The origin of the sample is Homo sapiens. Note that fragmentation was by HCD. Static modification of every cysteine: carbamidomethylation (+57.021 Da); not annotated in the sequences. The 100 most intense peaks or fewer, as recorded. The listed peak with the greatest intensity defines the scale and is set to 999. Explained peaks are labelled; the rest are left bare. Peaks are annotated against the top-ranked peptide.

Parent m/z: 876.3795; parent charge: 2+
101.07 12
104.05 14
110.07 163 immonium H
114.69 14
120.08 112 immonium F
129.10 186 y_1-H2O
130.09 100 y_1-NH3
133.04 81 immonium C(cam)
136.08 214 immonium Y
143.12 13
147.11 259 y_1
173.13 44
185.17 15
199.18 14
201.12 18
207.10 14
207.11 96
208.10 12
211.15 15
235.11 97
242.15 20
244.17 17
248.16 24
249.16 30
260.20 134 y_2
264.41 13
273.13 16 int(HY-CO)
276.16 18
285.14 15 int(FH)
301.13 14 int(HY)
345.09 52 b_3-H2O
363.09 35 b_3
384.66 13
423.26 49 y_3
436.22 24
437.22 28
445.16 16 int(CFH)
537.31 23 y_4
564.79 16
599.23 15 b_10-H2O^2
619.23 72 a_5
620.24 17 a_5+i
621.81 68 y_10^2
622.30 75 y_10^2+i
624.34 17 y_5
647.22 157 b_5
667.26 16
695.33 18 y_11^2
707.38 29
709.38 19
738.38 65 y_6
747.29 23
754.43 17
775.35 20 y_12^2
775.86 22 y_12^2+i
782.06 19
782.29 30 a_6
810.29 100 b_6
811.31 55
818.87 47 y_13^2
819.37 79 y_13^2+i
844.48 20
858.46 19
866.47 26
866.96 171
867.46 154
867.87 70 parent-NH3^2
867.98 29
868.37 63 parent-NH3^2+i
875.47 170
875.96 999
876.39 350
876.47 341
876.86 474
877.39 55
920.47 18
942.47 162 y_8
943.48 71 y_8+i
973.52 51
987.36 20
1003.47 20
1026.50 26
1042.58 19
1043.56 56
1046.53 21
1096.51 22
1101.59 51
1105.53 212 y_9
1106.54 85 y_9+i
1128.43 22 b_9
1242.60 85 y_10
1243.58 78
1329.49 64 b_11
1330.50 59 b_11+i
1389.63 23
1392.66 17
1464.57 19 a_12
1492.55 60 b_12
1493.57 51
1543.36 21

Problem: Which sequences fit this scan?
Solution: DSCFHYGFNSNYLK
Estimated probability: 99%